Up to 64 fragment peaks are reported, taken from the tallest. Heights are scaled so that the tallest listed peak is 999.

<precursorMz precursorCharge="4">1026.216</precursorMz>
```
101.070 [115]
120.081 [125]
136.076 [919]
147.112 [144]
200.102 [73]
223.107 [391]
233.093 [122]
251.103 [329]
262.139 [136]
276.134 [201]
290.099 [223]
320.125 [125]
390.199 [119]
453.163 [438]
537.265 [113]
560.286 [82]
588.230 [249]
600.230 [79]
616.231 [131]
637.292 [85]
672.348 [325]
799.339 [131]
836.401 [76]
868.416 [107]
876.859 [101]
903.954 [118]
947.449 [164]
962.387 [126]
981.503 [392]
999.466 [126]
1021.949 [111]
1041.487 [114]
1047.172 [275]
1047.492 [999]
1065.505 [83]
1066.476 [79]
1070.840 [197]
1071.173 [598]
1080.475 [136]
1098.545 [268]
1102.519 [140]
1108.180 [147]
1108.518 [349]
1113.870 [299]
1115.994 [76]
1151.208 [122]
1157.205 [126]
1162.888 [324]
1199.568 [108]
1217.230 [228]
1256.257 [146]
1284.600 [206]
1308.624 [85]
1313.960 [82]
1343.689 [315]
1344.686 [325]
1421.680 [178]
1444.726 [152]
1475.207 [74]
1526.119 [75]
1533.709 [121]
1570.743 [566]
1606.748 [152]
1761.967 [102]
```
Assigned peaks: 101.070 -> immonium Q, 120.081 -> immonium F, 136.076 -> immonium Y, 147.112 -> y1, 223.107 -> a2, 233.093 -> b2-H2O, 251.103 -> b2, 262.139 -> y2, 290.099 -> SSD internal, 320.125 -> b3-H2O, 390.199 -> y3, 453.163 -> b4, 537.265 -> y4, 588.230 -> a5, 616.231 -> b5, 672.348 -> y11^2, 903.954 -> y15^2, 947.449 -> y22^3, 962.387 -> b8, 981.503 -> y8, 1047.172 -> y25^3, 1070.840 -> y26^3, 1071.173 -> y26^3 M+1, 1343.689 -> y11, 1344.686 -> y11 M+1, 1444.726 -> y12
Call: YSSDYFQAPSDYRYYPYQSFQTPQHPSFLFQDK via the M+1 peak
Reliability: 0.50
Alternative assignments: YSSDYFQAPSDYRYYPYQ[+0.9840]SFQTPQHPSFLFQDK (0.35)
Deamidation and a 13C precursor both add about 1 Da.
From protein: Galectin-3-binding protein (LGALS3BP, Q08380)
Neutral mass: 4100.835 Da (M+1 peak)

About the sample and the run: The sample originates from Homo sapiens. The proteins were cleaved with trypsin. Peptide fragmentation: HCD.